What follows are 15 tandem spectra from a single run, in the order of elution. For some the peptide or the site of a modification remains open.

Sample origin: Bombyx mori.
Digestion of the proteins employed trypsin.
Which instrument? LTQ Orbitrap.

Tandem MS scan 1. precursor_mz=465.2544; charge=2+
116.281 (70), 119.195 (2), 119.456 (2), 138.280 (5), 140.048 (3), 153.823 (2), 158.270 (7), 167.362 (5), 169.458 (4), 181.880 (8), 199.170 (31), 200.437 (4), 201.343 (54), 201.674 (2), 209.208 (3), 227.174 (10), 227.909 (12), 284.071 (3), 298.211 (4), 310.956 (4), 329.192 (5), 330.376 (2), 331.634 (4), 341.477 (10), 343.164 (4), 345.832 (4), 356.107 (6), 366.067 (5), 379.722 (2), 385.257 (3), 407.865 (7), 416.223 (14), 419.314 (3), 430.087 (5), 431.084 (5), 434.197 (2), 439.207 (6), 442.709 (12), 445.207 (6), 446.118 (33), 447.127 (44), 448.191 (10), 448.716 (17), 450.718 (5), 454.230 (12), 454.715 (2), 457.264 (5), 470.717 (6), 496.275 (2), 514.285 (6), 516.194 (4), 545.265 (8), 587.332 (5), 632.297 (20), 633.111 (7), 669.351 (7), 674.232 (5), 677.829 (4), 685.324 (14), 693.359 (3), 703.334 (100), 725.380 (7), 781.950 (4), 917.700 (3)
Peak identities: y3 +PGR (329.192); y4 +S (416.223); y5 +E (545.265); y6 +S (632.297); y7 +A (703.334); b2 +LI (227.174); b3 +A (298.211); b5 +SE (514.285); y7-H2O (685.324); y7-H2O++ (343.164); b5-H2O (496.275)
Plausible peptides:
* LIASESPGR, very high, 99%

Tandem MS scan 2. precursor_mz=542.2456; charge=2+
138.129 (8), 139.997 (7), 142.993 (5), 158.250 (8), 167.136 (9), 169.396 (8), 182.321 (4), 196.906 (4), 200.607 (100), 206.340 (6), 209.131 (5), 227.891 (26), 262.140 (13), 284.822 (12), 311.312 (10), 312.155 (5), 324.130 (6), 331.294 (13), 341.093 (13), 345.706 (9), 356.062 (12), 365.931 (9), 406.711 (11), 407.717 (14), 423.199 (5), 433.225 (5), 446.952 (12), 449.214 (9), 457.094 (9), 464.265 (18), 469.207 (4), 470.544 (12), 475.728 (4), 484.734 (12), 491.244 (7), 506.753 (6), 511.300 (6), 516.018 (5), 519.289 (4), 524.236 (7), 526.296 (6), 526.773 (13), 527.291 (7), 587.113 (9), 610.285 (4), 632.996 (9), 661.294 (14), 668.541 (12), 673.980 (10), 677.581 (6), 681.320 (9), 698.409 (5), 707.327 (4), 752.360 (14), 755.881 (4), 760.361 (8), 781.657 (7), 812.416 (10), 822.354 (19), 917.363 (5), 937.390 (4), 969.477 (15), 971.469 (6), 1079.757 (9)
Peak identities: y2 +DK (262.140); y4 +FD (524.236); y5 +H (661.294); y6 +V (760.361); y7++ +H (449.214); y8++ +A (484.734); b3 +N[+0.9840]AH (324.130); b4 +V (423.199); b6 +HF (707.327); b7 +D (822.354); y8-H2O++ (475.728)
Plausible peptides:
* N[+0.9840]AHVHFDDK, very high, 99%

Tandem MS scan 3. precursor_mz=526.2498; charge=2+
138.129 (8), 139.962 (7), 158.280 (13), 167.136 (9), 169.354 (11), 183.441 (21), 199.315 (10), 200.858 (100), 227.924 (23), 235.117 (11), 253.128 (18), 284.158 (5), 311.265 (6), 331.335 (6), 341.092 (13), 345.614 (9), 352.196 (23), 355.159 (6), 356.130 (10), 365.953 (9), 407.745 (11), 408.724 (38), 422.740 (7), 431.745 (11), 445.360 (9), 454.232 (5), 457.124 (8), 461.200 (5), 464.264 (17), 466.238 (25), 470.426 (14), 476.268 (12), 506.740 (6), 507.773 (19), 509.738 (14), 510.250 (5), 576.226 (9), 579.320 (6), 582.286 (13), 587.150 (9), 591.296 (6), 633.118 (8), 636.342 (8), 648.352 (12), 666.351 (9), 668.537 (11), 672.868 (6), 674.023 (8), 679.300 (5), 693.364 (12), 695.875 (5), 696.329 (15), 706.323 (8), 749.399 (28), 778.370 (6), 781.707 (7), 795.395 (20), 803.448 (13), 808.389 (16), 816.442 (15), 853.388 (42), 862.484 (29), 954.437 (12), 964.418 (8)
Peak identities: y4 (476.268); y5 +D (591.296); y6 +D (706.323); y7 +F (853.388); y8 +T (954.437); b4 (461.200); b5 +D (576.226)
Plausible peptides:
* PTFDDLSEK, high, 85%
* something else, very low, 15%

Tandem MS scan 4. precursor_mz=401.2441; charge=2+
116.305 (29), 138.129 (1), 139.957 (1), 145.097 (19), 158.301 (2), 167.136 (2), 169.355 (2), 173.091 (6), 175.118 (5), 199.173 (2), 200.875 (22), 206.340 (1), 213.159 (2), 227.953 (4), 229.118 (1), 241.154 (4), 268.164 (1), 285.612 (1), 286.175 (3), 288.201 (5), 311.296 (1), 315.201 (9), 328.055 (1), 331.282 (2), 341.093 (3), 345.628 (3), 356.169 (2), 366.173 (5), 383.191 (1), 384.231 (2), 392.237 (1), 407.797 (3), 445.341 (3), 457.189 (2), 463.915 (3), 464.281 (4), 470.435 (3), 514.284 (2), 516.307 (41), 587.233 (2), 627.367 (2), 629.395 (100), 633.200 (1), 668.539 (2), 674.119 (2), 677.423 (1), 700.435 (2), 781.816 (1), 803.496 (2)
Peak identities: y1 +R (175.118); y2 +I (288.201); y4 +DL (516.307); y5 +I (629.395); y5++ (315.201); y6 +A (700.435); b2 +TA (173.091); b3 +I (286.175); b5 +DL (514.284); b6 +I (627.367); b3-H2O (268.164); b4-H2O (383.191); a2 (145.097); precursor-H2O++ (392.237); internal ID (229.118)
Plausible peptides:
* TAIDLIR, high, 95%

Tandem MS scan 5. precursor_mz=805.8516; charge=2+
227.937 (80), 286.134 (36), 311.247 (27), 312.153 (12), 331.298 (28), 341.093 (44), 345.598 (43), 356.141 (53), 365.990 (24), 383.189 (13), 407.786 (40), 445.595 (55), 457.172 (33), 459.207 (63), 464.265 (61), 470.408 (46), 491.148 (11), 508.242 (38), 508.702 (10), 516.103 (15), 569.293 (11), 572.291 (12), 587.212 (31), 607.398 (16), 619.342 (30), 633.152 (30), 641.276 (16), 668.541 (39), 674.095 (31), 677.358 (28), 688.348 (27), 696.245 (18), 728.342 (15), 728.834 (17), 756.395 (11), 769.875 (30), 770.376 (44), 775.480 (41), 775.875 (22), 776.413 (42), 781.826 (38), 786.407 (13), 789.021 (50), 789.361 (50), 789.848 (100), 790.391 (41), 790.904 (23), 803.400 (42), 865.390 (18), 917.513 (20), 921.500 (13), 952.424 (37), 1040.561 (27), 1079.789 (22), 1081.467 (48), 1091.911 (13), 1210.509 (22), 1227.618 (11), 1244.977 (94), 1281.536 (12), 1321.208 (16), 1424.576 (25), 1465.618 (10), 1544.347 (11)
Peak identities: y4 (508.242); y7 +DQ[+0.9840]L (865.390); y8 +S (952.424); y9 +E (1081.467); y10 +E (1210.509); y11 +A (1281.536); y11++ (641.276); b3-H2O (312.153); b4-H2O (383.189)
Plausible peptides:
* ETVAEESDQ[+0.9840]LC[+58.0055]LSK, high, 85%
* something else, very low, 15%

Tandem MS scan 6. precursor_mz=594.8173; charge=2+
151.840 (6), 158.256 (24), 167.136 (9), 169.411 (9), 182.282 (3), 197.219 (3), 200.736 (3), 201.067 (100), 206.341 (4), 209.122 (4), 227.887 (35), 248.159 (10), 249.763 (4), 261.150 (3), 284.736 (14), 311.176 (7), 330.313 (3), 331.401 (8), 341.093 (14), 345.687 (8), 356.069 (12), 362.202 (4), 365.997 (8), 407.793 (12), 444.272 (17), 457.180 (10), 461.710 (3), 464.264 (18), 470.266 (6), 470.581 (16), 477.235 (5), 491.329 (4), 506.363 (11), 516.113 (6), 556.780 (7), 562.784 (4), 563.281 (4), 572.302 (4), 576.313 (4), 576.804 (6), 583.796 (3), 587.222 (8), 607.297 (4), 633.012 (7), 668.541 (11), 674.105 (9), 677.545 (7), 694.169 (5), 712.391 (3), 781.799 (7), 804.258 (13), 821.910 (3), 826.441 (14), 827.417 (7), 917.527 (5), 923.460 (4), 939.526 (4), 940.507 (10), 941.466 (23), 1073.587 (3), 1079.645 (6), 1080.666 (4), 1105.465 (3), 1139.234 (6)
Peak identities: y2 +TK (248.159); y6 (712.391); y7 +D (827.417); y8 +L (940.507); b3 +FTL (362.202); b4 +D (477.235); b7 +LHV (826.441); b8 +N[+0.9840] (941.466); b5-H2O (572.302); b8-H2O (923.460)
Plausible peptides:
* FTLDLHVN[+0.9840]TK, low, 40%
* something else, low, 60%

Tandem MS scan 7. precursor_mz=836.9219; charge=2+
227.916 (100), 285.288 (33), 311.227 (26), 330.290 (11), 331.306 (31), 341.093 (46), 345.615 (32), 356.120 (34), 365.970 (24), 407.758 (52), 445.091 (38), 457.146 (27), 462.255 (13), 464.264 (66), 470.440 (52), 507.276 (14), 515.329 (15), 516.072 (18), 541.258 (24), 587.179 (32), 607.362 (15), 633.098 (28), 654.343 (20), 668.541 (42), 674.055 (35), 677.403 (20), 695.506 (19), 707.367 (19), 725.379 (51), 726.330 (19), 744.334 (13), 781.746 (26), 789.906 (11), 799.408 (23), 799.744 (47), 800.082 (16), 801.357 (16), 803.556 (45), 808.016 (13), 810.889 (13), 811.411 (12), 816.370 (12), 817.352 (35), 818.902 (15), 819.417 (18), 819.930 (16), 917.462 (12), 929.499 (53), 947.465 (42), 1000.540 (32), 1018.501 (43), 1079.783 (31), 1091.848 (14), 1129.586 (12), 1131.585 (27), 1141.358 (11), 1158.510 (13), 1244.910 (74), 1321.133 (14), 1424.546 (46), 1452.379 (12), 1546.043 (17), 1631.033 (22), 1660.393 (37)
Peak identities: y5 (515.329); y9 (929.499); y10 +A (1000.540); y11 +Q[+0.9840] (1129.586); b7 (744.334); b8 +G (801.357); b11 +DQ[+0.9840]L (1158.510); b7-H2O (726.330)
Plausible peptides:
* TLEEAQ[+0.9840]AGDQ[+0.9840]LGALVR, moderate, 75%
* something else, very low, 25%

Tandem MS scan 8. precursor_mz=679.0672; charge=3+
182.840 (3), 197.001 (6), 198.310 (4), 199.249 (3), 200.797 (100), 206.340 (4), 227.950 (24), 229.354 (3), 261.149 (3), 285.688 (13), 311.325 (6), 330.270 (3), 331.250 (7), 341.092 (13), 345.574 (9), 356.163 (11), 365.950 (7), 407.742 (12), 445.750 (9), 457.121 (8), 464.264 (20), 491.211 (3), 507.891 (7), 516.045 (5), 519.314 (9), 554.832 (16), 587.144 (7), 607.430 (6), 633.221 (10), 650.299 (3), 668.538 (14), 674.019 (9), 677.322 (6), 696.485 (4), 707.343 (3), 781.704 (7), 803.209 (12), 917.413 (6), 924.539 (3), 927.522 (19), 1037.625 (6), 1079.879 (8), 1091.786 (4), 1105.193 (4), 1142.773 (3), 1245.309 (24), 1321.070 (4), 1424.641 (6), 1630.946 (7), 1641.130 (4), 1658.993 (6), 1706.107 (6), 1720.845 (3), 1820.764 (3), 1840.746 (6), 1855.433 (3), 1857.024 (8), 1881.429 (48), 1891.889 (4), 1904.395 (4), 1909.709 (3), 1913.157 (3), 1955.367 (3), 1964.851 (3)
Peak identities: y9 (927.522); y9++ (464.264); b9 (924.539); b10 +I (1037.625)
Plausible peptides:
* PLVVTSLDVIAPSDAGIVIR, low, 40%
* something else, low, 60%

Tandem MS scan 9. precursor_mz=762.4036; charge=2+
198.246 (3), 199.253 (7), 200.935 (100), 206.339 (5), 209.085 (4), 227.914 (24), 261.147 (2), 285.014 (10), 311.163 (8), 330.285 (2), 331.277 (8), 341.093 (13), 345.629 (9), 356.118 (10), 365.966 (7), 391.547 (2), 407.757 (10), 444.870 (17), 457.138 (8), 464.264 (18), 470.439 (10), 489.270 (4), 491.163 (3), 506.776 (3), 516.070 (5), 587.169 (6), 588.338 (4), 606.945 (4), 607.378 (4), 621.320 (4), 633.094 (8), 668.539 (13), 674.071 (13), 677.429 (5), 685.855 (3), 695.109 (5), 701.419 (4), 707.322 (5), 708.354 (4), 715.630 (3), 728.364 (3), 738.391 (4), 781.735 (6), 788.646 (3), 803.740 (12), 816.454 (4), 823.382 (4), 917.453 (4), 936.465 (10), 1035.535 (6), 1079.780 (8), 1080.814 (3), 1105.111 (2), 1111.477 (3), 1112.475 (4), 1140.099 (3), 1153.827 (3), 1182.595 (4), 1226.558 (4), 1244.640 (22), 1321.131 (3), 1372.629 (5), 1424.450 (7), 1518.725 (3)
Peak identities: y5 (621.320); y6 +S (708.354); y7 +N[+0.9840] (823.382); y8 +I (936.465); y9 +V (1035.535); y10 +F (1182.595); b4 (489.270); b5 +V (588.338); b6 +I (701.419); b7 +N[+0.9840] (816.454)
Plausible peptides:
* N[+0.9840]ILFVIN[+0.9840]SPDVYK, moderate, 80%
* something else, very low, 20%

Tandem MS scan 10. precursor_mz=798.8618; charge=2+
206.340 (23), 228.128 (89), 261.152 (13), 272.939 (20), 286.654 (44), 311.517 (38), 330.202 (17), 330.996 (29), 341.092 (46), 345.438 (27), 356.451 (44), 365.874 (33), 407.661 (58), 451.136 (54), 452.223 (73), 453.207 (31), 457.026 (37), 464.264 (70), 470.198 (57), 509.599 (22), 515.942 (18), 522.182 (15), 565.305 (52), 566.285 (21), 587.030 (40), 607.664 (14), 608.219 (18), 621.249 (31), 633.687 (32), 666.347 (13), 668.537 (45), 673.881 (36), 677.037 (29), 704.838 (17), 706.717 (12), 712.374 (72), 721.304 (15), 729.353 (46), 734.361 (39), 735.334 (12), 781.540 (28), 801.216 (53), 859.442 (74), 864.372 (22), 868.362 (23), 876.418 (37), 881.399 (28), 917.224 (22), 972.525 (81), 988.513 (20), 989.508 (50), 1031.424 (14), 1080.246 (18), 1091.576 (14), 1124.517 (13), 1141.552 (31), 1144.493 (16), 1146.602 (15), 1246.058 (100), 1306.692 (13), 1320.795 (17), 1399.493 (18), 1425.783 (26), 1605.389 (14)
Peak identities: y3 +YN[+0.9840]R (453.207); y4 +I (566.285); y5 +Y (729.353); y6 +F (876.418); y7 +L (989.508); b5 (608.219); b6 +L (721.304); b7 +F (868.362); b8 +Y (1031.424); b9 +I (1144.493)
Plausible peptides:
* YDN[+0.9840]DVLFYIYN[+0.9840]R, low, 60%
* something else, low, 40%

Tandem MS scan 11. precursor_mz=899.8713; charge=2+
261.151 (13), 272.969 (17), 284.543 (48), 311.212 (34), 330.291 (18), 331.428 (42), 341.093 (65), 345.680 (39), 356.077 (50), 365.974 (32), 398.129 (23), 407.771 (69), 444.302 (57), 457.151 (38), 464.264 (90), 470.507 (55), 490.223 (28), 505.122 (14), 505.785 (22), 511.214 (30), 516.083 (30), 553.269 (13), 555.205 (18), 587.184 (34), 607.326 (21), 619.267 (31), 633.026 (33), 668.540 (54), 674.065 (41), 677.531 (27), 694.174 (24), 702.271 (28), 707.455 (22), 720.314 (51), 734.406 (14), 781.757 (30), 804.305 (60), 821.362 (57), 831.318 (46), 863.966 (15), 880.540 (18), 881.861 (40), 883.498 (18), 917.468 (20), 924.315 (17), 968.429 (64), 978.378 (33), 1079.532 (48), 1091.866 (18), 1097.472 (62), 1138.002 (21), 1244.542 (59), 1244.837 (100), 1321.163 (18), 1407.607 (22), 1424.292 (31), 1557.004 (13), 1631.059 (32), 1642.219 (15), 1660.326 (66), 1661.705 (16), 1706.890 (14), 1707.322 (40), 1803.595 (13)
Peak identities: y4 (490.223); y5 +E (619.267); y6 +T (720.314); y7 +T (821.362); y8 +F (968.429); y9 +E (1097.472); y10 +F (1244.542); y11 +Y (1407.607); b4 (555.205); b5 +F (702.271); b6 +E (831.318); b7 +F (978.378)
Plausible peptides:
* DFQ[+0.9840]YFEFTTEEADR, high, 95%

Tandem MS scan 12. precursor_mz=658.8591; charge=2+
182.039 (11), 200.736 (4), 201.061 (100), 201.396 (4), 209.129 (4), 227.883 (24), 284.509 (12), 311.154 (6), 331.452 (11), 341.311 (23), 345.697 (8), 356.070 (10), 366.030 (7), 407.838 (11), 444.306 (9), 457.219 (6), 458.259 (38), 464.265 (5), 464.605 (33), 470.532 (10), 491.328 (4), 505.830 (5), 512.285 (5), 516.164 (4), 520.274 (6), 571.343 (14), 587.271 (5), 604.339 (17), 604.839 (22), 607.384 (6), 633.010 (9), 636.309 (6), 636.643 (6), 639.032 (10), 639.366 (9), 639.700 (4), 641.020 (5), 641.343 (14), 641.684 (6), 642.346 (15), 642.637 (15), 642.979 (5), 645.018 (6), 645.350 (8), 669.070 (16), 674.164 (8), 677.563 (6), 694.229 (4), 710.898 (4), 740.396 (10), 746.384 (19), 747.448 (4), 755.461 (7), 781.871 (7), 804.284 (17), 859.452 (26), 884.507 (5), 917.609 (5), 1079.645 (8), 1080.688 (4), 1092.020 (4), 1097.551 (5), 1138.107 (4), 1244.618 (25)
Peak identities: y4 (458.259); y5 +L (571.343); y7 +LA (755.461); y8 +Q[+0.9840] (884.507); b8 (859.452)
Plausible peptides:
* GFDLQ[+0.9840]LALPVDK, low, 60%
* something else, low, 40%

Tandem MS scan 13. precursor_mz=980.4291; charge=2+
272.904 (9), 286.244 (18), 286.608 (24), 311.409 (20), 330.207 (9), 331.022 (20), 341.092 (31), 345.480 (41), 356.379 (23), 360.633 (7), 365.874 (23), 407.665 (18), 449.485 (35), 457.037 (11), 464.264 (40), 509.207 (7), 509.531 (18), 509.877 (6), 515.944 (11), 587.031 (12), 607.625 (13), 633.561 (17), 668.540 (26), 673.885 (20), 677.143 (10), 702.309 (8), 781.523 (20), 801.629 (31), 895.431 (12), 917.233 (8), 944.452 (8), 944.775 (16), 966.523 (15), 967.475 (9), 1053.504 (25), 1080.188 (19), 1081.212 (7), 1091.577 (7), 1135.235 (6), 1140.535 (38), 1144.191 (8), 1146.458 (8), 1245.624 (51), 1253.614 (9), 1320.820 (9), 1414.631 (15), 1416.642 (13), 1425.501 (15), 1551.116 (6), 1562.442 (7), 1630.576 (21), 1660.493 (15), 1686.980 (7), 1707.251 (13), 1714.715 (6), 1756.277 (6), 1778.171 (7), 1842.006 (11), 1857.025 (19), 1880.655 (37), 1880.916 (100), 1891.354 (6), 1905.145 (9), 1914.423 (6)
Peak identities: y7 (895.431); y9 +SA (1053.504); y10 +S (1140.535); y11 +L (1253.614); y12 +C[+58.0055] (1414.631)
Plausible peptides:
* LGDMQ[+0.9840]C[+58.0055]LSSATEQ[+0.9840]FLEK, moderate, 80%
* LGDMQC[+58.0055]LSSATEQ[+0.9840]FLEK isolated at M+1, very low, 5%
* something else, very low, 15%

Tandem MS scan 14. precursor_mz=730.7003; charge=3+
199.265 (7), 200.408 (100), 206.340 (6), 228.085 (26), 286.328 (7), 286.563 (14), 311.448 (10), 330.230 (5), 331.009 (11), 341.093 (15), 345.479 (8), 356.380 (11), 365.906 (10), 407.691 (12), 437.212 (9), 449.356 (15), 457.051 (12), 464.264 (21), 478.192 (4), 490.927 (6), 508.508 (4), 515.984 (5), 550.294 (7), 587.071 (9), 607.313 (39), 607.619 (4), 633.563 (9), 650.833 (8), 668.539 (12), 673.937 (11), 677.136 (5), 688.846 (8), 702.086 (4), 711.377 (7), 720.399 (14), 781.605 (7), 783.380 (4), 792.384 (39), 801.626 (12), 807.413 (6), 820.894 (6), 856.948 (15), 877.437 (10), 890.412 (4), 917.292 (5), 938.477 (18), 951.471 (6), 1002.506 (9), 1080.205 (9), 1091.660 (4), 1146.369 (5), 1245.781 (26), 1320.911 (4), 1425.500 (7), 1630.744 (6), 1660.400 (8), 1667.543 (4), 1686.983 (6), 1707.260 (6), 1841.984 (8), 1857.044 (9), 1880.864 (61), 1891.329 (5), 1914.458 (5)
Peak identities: y3 +FDR (437.212); y4 +I (550.294); y5 +G (607.313); y6 +L (720.399); y12++ (650.833); y15++ +EAI (807.413); y16++ +V (856.948); y17++ +Y (938.477); y19++ +GA (1002.506); b5 (478.192); b9 (890.412); b16++ (792.384); b17++ +G (820.894); b18++ +I (877.437); b16-H2O++ (783.380)
Plausible peptides:
* N[+0.9840]AGAYVEAIHTDGGLLGIFDR, high, 90%

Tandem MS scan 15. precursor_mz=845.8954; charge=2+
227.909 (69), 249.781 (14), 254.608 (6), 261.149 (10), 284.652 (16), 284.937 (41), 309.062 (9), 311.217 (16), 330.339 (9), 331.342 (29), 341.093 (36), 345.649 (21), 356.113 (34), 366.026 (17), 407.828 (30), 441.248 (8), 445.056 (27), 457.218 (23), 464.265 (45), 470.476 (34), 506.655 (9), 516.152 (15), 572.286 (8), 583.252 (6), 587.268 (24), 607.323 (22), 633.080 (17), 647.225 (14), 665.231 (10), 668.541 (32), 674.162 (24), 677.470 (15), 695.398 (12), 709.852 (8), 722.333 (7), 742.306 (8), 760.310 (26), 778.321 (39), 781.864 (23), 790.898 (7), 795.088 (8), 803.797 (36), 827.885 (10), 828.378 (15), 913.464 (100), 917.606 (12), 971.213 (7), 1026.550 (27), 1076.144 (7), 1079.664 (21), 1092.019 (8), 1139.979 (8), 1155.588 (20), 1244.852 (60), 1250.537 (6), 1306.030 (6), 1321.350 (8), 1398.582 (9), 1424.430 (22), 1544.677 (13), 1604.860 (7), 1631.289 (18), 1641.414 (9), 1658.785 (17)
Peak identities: y3 +FFK (441.248); y4 +M (572.286); y7 +PIM (913.464); y8 +I (1026.550); y9 +Q[+0.9840] (1155.588); b6 (665.231); b7 +I (778.321); b11 (1250.537); b13 +FF (1544.677); b6-H2O (647.225); b7-H2O (760.310)
Plausible peptides:
* DFDGTQ[+0.9840]IPIMMFFK, moderate, 80%
* something else, very low, 20%